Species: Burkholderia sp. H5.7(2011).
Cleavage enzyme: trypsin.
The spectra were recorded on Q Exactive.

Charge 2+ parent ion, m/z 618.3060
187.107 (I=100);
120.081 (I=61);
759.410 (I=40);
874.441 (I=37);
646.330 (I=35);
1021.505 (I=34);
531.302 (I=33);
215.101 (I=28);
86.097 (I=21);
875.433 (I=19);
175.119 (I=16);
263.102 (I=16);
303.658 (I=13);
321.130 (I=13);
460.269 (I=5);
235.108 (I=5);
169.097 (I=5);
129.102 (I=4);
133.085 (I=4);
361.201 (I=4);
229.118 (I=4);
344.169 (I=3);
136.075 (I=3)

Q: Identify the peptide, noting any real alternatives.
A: {"DVFDLDAVWR": "almost certain, 99%"}

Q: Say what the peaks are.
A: a2+ = 187.107, imm(F) = 120.081, y6+ = 759.410, y7+ = 874.441, y5+ = 646.330, y8+ = 1021.505, y4+ = 531.302, b2+ = 215.101, imm(L/I) = 86.097, y1+ = 175.119, internal FD = 263.102, y3+ = 460.269, internal FD-CO = 235.108, y2+ = 361.201, internal DL = 229.118, y2-NH3+ = 344.169

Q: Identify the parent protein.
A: NAD-glutamate dehydrogenase (DPR02_20510, A0AAQ0FAB9, Burkholderia cepacia), residues 1371 to 1380; number of other genes with the same peptide: 23.

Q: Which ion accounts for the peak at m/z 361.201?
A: m/z 361.201 represents y2+, namely the last 2 residues (WR), charge 1+.